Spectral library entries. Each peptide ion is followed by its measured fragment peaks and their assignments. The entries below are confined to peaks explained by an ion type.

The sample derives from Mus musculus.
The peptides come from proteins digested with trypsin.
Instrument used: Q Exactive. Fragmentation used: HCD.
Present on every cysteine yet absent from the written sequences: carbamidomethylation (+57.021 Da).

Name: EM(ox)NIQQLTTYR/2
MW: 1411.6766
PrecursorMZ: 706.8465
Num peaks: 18
102.055 13 a1
175.119 30 y1
203.102 33 internal TT
213.088 14 b2-CH4SO
259.074 43 b2-H2O
277.085 21 b2
338.181 14 y2
373.117 73 b3-H2O
391.128 16 b3
439.227 18 y3
486.197 18 b4-H2O
540.276 50 y4
653.361 34 y5
781.419 50 y6
892.455 23 y7-NH3
909.475 100 y7
1022.558 14 y8
1136.602 35 y9
Confidence: 99%

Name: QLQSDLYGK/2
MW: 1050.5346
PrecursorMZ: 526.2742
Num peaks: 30
84.045 31 Q-NH3 immonium
84.081 19 K-NH3 immonium
86.097 100 L/I immonium
101.071 52 a1
129.102 29 y1-H2O
130.086 15 y1-NH3
136.075 24 Y immonium
147.112 23 y1
186.123 12 y2-H2O
187.107 8 y2-NH3
204.134 70 y2
214.154 37 a2
224.139 20 b2-H2O
225.122 21 b2-NH3
242.149 15 b2
316.150 10 internal SDL
352.195 9 b3-H2O
353.181 23 b3-NH3
367.197 48 y3
396.697 16 y7-H2O++
480.281 19 y4
517.269 56 prec-H2O++
554.257 21 b5-H2O
595.304 13 y5
667.340 17 b6-H2O
682.339 41 y6
792.383 9 y7-H2O
793.374 27 y7-NH3
810.399 18 y7
830.409 7 b7-H2O
Confidence: 99%